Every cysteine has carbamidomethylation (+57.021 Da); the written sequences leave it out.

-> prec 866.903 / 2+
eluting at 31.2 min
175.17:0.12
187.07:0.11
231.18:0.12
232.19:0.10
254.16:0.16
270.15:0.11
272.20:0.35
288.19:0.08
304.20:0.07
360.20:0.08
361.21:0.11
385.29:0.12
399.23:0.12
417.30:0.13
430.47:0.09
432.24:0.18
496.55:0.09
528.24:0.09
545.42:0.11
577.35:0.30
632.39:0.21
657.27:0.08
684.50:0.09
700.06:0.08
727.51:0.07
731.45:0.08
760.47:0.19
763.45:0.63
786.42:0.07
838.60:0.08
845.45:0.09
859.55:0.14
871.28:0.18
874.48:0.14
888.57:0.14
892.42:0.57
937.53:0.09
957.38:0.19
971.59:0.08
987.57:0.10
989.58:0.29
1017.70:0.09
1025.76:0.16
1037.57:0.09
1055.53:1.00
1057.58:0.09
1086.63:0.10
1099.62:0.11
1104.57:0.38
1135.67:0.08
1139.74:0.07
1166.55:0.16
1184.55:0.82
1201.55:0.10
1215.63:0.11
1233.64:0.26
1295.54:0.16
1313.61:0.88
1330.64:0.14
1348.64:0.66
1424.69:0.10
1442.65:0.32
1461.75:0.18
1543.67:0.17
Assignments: y1+ +R (175.17), y2+ +G (232.19), y3+ +E (361.21), y4+ +A (432.24), y5+ +L (545.42), y6+ +S (632.39), y7+ +Q (760.47), y8+ +Q (888.57), y9+ +T (989.58), y10+ +D (1104.57), y11+ +E (1233.64), y12+ +D (1348.64), y13+ +L (1461.75), y13++ (731.45), b3+ +(ac)-ASA (272.20), b4+ +L (385.29), b8+ (845.45), y5-NH3+ (528.24), y9-H2O+ (971.59), y10-H2O+ (1086.63), y11-H2O+ (1215.63), y12-H2O+ (1330.64), b3-H2O+ (254.16)
Peptide: (ac)-ASALDEDTQQSLAEGR
Reliability: 0.99
Calculated mass: 1731.7911 Da
Order not fixed by the main ion series: A1-A3

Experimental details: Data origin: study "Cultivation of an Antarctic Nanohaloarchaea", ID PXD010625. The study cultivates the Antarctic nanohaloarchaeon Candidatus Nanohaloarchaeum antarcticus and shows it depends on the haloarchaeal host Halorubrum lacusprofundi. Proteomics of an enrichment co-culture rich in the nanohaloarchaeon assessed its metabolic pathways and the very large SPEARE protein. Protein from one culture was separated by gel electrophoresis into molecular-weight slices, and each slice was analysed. The sample: run type: fraction series; organism: Candidatus Nanohaloarchaeum antarcticus with Halorubrum lacusprofundi (enrichment co-culture); material: cells (whole cell protein extract); extract: SDS-PAGE gel slice, in-gel trypsin digest; fraction: gel slice 52-95 kDa. Proteins were digested with trypsin. Spectrometer: Orbitrap Fusion Lumos. Fragment masses are of low resolution, good to about 0.5 m/z.